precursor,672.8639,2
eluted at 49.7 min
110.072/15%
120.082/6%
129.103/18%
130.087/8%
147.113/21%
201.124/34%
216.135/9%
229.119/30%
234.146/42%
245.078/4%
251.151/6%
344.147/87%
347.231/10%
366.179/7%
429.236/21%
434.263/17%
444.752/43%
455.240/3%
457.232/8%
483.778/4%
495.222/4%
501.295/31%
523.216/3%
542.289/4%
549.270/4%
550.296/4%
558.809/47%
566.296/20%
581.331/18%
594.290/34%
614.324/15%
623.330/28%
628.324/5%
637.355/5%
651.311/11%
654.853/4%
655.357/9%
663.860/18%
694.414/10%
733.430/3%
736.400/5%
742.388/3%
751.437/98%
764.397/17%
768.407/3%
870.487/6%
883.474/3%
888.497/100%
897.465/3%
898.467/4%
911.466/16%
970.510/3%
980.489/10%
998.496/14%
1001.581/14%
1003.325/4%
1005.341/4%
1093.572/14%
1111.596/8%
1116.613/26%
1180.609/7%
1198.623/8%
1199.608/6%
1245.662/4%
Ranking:
1. VEDIHGLFSLSK, probability 0.99
Bond coverage: 11 of 11
From protein: Eukaryotic translation initiation factor 3 subunit A (EIF3A, Q14152)
Residues: 253-264
Taxon: Homo sapiens
Neutral mass: 1343.713 Da
Assignments: {"147.113": "y1", "234.146": "y2", "347.231": "y3", "434.263": "y4", "581.331": "y5", "694.414": "y6", "751.437": "y7", "888.497": "y8", "444.752": "y8^2", "1001.581": "y9", "501.295": "y9^2", "1116.613": "y10", "558.809": "y10^2", "1245.662": "y11", "623.330": "y11^2", "229.119": "b2", "344.147": "b3", "457.232": "b4", "594.290": "b5", "651.311": "b6", "764.397": "b7", "911.466": "b8", "998.496": "b9", "1198.623": "b11", "129.103": "y1-H2O", "130.087": "y1-NH3", "216.135": "y2-H2O", "733.430": "y7-H2O", "870.487": "y8-H2O", "550.296": "y10-NH3^2", "614.324": "y11-H2O^2", "980.489": "b9-H2O", "1093.572": "b10-H2O", "1180.609": "b11-H2O", "201.124": "a2", "429.236": "a4", "566.296": "a5", "736.400": "a7", "883.474": "a8", "970.510": "a9", "663.860": "parent-H2O^2", "245.078": "internal ED", "251.151": "internal IH", "366.179": "internal DIH", "455.240": "internal HGLF", "495.222": "internal EDIH", "110.072": "H immonium", "120.082": "F immonium"}

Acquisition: Sample origin: Homo sapiens. Fragmentation method: HCD.